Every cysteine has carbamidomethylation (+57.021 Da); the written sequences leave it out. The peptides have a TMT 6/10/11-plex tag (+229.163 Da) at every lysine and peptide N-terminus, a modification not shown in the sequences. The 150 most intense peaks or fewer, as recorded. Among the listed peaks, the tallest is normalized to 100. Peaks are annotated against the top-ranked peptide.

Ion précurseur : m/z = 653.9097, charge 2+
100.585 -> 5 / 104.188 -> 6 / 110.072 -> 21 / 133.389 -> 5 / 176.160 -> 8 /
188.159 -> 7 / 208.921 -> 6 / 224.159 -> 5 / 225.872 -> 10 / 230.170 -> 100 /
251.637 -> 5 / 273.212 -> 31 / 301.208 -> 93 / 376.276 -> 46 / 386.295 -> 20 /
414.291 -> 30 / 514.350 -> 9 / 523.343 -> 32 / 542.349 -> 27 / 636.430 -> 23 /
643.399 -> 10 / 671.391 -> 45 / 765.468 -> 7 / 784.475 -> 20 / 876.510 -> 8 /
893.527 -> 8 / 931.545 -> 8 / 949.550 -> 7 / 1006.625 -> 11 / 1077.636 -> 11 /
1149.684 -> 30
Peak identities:
  376.276 y1 +K
  523.343 y2 +F
  636.430 y3 +L
  765.468 y4 +E
  893.527 y5 +Q
  301.208 b1 +A
  414.291 b2 +I
  542.349 b3 +Q
  671.391 b4 +E
  784.475 b5 +L
  931.545 b6 +F
  273.212 a1
  386.295 a2
  514.350 a3
  643.399 a4
  230.170 tag ion
Candidate: AIQELFK
Conf.: confident, 99%
Also possible: none close
Modifications: only the fixed ones | Precursor mass error: -1.0 ppm | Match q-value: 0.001 | Measured neutral mass: 1305.805 Da | Order not shown by the fragments: none

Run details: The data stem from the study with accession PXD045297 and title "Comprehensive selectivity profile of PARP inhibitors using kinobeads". This one is from Homo sapiens. The proteins were cleaved with trypsin.